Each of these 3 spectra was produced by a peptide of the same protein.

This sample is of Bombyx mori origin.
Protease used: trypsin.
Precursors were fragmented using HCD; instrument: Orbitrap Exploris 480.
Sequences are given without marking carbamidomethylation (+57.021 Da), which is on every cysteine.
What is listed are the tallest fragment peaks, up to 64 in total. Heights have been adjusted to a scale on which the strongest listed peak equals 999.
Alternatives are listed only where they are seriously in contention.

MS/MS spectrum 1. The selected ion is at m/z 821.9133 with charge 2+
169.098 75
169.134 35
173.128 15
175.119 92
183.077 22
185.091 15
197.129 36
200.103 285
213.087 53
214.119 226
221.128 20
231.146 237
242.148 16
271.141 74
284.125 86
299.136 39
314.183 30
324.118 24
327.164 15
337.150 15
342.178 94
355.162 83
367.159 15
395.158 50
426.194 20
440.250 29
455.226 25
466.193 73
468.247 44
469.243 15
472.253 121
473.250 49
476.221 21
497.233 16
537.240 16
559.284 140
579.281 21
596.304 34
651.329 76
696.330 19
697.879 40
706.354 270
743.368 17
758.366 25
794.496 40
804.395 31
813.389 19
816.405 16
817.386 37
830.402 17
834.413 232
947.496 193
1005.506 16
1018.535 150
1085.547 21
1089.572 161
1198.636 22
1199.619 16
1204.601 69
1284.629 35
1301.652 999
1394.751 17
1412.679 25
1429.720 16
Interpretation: AAAQPDAALQFSPAER - 99%
Peak identities:
* 1301.65 = y12
* 200.10 = internal-AQ
* 706.35 = y6
* 834.41 = y7
* 214.12 = b3
* 947.50 = y8
* 1089.57 = y10
* 1018.54 = y9
* 559.28 = y5
* 472.25 = y4
* 342.18 = b4
* 175.12 = y1
* 284.13 = internal-PDA
* 355.16 = internal-PDAA
* 651.33 = y12²⁺
* 169.10 = internal-PA
* 271.14 = internal-AAQ
* 1204.60 = y11
* 213.09 = internal-PD
* 468.25 = internal-PDAAL
* 817.39 = y7-NH3
* 1284.63 = y12-NH3
* 596.30 = internal-PDAALQ
* 314.18 = a4
* 455.23 = y4-NH3
* 1412.68 = y13-NH3
* 696.33 = b8
* 1429.72 = y13
* 816.41 = y7-H2O
* 185.09 = internal-SP

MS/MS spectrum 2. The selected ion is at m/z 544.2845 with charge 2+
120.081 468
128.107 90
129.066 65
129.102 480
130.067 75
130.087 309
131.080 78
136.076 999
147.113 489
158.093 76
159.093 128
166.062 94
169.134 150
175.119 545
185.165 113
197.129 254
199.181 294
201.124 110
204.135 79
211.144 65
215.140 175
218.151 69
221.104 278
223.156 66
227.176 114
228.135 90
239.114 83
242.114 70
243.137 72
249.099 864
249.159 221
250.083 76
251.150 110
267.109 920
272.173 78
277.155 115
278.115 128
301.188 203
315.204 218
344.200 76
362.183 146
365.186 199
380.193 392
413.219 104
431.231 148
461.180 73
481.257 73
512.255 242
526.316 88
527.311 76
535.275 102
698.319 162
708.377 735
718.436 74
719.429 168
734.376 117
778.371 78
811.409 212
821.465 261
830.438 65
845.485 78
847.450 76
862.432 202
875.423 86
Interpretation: EHLPVFSMK - 99%
Peak identities:
* 267.11 = b2
* 249.10 = b2-H2O
* 708.38 = y6
* 147.11 = y1
* 129.10 = y1-H2O
* 120.08 = Imm-F
* 380.19 = b3
* 130.09 = y1-NH3
* 821.47 = y7
* 197.13 = internal-PV
* 512.26 = y4
* 365.19 = y3
* 169.13 = internal-PV-CO
* 431.23 = internal-PVFS
* 362.18 = b3-H2O
* 251.15 = internal-HL
* 535.28 = parent-H2O²⁺
* 239.11 = a2
* 344.20 = internal-PVF
* 223.16 = internal-HL-CO
* 211.14 = internal-LP

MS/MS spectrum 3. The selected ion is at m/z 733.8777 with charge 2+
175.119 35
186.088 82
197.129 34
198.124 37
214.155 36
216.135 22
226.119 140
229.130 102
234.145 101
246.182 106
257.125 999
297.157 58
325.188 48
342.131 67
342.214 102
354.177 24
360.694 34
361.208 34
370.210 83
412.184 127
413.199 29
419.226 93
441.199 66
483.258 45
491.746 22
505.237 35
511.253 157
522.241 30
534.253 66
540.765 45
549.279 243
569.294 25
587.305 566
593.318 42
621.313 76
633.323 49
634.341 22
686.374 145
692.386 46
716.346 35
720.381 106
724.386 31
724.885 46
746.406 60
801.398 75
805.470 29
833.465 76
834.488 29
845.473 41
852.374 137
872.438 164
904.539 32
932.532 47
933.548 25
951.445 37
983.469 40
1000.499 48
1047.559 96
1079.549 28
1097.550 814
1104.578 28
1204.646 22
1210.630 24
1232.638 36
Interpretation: AGQIPQADVPEDVK - 99%
Peak identities:
* 257.13 = b3
* 1097.55 = y10
* 587.31 = y5
* 549.28 = y10²⁺
* 872.44 = y8
* 511.25 = internal-PQADV
* 686.37 = y6
* 226.12 = internal-PQ
* 412.18 = internal-PQAD
* 246.18 = y2
* 342.21 = a4
* 229.13 = a3
* 370.21 = b4
* 186.09 = internal-GQ
* 801.40 = y7
* 342.13 = internal-PED
* 441.20 = internal-DVPE
* 297.16 = internal-PQA
* 1000.50 = y9
* 540.77 = y10-NH3²⁺
* 983.47 = y9-NH3
* 198.12 = internal-PQ-CO
* 361.21 = y3
* 197.13 = internal-VP
* 1079.55 = y10-H2O
* 569.29 = y5-H2O
* 1210.63 = y11
* 491.75 = y9-H2O²⁺

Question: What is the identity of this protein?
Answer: RNA helicase (100101216, A5JPM0).

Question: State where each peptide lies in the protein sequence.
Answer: AGQIPQADVPEDVK (71-84), EHLPVFSMK (378-386), AAAQPDAALQFSPAER (1122-1137).

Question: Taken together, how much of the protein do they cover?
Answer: 39 of 1308 residues (3%).